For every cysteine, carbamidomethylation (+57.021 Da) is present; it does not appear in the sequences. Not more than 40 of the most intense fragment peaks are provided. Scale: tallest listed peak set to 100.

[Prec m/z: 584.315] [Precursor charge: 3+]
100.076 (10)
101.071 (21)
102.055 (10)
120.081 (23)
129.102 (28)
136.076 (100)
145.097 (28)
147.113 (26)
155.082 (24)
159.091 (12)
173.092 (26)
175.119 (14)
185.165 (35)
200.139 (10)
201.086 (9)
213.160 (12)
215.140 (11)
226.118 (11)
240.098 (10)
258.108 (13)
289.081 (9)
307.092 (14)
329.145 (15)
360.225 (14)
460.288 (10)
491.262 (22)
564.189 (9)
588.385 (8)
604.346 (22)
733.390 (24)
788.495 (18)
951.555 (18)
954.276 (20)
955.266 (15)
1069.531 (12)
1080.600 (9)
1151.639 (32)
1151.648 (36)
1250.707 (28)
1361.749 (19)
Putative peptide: ATAEQVAEYTVKTLAR
ID confidence: secure
Next best: n/a
PTMs: none; Theoretical neutral mass: 1749.9261 Da; Matched intensity: 55%; Source protein: Fructose-bisphosphate aldolase (Tb10.70.1370, Q38B42); Residues: 254-269; Taxon: Trypanosoma brucei; Observed mass: 1749.923 Da; Order not fixed by the main ion series: A1-T2, A3-Q5, T10-V11, T13-A15
Peak assignments: [(101.071, "imm. Q"), (102.055, "imm. E"), (136.076, "imm. Y"), (145.097, "a2"), (155.082, "b2-H2O"), (173.092, "b2"), (175.119, "y1"), (201.086, "int(AE)"), (215.140, "int(TL)"), (226.118, "b3-H2O"), (240.098, "int(EQ-H2O)"), (258.108, "int(EQ)"), (329.145, "int(AEQ)"), (460.288, "y4"), (588.385, "y5"), (788.495, "y7"), (951.555, "y8"), (1080.600, "y9"), (1151.639, "y10"), (1250.707, "y11"), (1361.749, "y12-NH3")]

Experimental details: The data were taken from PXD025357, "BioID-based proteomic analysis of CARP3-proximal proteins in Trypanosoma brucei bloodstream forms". Species sampled: Trypanosoma brucei. Sample details: material: cells; time: bloodstream form. The sample was digested using trypsin. What were the spectra measured on? Q Exactive. Processing: isotope clusters collapsed and converted to charge 1; other peaks left as measured.